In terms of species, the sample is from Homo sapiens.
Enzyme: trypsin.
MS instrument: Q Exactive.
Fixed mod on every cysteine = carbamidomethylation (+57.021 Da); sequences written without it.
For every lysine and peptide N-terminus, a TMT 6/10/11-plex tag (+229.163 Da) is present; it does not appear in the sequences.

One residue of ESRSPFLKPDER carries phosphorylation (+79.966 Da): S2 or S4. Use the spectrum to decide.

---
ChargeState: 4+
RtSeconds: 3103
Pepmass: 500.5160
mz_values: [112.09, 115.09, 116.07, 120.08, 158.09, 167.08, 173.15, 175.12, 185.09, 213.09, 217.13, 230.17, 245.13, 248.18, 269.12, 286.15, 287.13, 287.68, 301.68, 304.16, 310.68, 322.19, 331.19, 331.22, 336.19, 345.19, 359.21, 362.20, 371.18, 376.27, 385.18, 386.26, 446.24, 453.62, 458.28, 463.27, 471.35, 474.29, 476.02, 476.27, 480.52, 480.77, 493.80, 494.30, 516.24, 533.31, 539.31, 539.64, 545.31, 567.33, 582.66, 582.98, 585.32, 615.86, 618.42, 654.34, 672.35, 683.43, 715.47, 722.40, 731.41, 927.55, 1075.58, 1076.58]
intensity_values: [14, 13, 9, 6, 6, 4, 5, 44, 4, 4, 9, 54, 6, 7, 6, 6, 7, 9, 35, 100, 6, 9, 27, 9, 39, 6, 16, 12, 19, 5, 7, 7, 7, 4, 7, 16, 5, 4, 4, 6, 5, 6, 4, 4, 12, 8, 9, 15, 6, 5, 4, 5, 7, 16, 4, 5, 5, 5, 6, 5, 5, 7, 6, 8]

Placement on S4 fits b3++ at 301.68 and b2 at 446.24; placement on S2 does not. The modification is assigned to S4: ESRS[Phospho]PFLKPDER.

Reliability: 99%
Ions assigned:
- imm(R-NH3), 112.09
- imm(F), 120.08
- y1-NH3, 158.09
- y1, 175.12
- internal PD-CO, 185.09
- internal PD, 213.09
- internal PF-CO, 217.13
- tag ion, 230.17
- internal PF, 245.13
- y2-H2O, 286.15
- y2-NH3, 287.13
- b3++, 301.68
- y2, 304.16
- a1, 331.22
- b4-H3PO4++, 336.19
- b1, 359.21
- b4++, 385.18
- b2, 446.24
- internal LK, 471.35
- precursor-H3PO4++++, 476.02
- precursor-H3PO4++++ 13C, 476.27
- y6++, 493.80
- y6++ 13C, 494.30
- y4, 516.24
- y7++, 567.33
- b3-NH3, 585.32
- y8++, 615.86
- internal FLK, 618.42
- internal LKPD, 683.43
- internal PFLK, 715.47
- internal PFLKPD, 927.55